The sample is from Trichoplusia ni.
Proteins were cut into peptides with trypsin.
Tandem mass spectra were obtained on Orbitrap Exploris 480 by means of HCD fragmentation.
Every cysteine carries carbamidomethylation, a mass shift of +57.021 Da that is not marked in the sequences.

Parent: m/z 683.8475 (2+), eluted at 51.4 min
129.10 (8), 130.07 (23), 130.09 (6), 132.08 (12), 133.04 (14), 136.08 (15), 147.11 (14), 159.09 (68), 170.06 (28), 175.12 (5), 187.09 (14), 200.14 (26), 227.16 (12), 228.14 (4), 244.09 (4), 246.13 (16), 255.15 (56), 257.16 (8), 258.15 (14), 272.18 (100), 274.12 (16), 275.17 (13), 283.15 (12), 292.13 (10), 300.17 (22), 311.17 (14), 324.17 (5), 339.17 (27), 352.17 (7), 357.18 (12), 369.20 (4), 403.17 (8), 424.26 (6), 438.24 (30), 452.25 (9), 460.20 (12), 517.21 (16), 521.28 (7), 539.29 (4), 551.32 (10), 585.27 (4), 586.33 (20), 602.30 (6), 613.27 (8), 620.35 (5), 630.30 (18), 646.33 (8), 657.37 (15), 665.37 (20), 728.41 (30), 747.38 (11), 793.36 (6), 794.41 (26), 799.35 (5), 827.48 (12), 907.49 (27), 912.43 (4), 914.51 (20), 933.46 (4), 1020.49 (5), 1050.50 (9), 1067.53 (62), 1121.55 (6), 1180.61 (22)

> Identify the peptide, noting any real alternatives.
WLCLENIYQK - 99%

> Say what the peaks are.
y1-H2O (129.10), y1-NH3 (130.09), immonium C(cam) (133.04), immonium Y (136.08), y1 (147.11), immonium W (159.09), int NI (228.14), int EN (244.09), int LC-CO (246.13), y2-H2O (257.16), y2-NH3 (258.15), a2 (272.18), int LC (274.12), y2 (275.17), int YQ (292.13), b2 (300.17), int LEN-H2O (339.17), int LEN (357.18), int CLE (403.17), y3 (438.24), b3 (460.20), int CLEN (517.21), y4 (551.32), y5 (665.37), y6 (794.41), b6-NH3 (799.35), y7 (907.49), b7-NH3 (912.43), y8-NH3 (1050.50), y8 (1067.53), y9 (1180.61)

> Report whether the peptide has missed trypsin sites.
The peptide contains none.

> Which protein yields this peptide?
Uncharacterized protein LOC113494602 (LOC113494602, A0A7E5VKU7), residues 35 to 44.